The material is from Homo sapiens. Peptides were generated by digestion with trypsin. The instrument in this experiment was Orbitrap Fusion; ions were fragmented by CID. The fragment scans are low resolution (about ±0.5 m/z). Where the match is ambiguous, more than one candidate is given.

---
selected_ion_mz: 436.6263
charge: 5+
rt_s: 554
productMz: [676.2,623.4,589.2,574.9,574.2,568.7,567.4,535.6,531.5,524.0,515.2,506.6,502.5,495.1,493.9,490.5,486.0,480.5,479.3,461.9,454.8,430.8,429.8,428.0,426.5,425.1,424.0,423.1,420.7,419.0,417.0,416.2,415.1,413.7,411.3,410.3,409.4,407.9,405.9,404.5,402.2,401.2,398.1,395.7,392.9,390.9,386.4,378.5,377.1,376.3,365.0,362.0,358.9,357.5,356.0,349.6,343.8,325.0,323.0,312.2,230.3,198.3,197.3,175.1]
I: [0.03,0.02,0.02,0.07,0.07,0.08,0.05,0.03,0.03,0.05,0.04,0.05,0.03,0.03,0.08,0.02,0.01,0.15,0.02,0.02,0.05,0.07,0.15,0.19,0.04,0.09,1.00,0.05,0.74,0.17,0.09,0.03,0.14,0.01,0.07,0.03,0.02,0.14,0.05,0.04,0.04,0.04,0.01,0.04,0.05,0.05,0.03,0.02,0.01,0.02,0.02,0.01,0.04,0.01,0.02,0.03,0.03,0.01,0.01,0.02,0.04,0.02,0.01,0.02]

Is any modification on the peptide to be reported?
Modified: yes (a TMT 6/10/11-plex tag on the N-terminus, a TMT 6/10/11-plex tag on K2, oxidation on M6 and oxidation on M11).

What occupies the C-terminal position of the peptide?
Arginine [R].

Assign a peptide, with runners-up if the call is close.
[TMT6plex]-EK[TMT6plex]ENSM[Oxidation]LREEM[Oxidation]HR
ID confidence: almost certain

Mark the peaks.
312.2: y2, 407.9: y9+++, 480.5: b4++

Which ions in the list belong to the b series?
b4.